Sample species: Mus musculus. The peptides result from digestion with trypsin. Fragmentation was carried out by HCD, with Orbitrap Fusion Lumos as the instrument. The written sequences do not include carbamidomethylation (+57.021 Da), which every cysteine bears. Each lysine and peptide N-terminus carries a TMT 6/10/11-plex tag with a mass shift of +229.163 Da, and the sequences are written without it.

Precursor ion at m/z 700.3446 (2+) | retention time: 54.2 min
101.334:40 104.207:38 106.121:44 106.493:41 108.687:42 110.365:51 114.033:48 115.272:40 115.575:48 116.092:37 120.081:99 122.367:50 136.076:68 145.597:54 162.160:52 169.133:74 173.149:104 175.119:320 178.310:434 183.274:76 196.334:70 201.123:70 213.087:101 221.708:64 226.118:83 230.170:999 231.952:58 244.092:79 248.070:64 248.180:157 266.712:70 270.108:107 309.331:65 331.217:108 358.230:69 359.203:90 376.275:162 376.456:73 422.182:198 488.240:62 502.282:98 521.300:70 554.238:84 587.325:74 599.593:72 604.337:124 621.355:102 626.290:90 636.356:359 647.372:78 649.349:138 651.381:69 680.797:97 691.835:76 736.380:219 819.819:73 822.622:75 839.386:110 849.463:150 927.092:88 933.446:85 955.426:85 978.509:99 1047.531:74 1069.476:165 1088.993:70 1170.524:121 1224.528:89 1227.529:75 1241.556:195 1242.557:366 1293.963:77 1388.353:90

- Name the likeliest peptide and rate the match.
  TNGFSLESCR
Posterior probability: 0.99

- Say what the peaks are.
  175.119 → y1
422.182 → y3
955.426 → y8
1069.476 → y9
331.217 → b1
502.282 → b3
649.349 → b4
736.380 → b5
849.463 → b6
978.509 → b7
1047.531 → b8-H2O
621.355 → a4
691.835 → precursor-NH3++
120.081 → immonium F
230.170 → whole tag

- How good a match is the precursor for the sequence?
  Since the calculated m/z is 700.3455, the error works out to -1.3 ppm.

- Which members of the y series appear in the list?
  y1, y3, y8 and y9.

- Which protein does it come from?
  Calpain-1 catalytic subunit (Capn1, O35350), residues 581 to 590.